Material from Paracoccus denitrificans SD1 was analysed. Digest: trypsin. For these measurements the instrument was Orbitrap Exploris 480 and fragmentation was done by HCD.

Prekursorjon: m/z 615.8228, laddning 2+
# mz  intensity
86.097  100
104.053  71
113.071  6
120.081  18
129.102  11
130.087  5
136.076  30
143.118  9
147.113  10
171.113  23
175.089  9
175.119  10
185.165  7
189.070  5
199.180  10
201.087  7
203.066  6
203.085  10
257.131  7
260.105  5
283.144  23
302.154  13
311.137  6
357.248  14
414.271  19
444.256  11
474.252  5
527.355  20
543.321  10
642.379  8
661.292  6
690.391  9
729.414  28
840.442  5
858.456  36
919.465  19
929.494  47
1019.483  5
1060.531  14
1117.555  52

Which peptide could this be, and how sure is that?
IGMAESDLGPLK, confident

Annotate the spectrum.
147.113 → y1
357.248 → y3
414.271 → y4
527.355 → y5
642.379 → y6
729.414 → y7
858.456 → y8
929.494 → y9
1060.531 → y10
1117.555 → y11
171.113 → b2
302.154 → b3
129.102 → y1-H2O
130.087 → y1-NH3
840.442 → y8-H2O
143.118 → a2
175.089 → internal MA-CO
189.070 → internal GM
201.087 → internal AE
203.066 → internal SD
203.085 → internal MA
260.105 → internal GMA
86.097 → imm L/I
104.053 → imm M

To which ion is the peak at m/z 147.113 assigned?
m/z 147.113 represents y1, namely the last residue (K), charge 1+.

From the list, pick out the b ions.
b2 and b3.

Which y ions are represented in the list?
y1, y3, y4, y5, y6, y7, y8, y9, y10 and y11.

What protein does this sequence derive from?
Invasion associated locus B family protein (Pden_1381, A1B1T8), residues 192 to 203.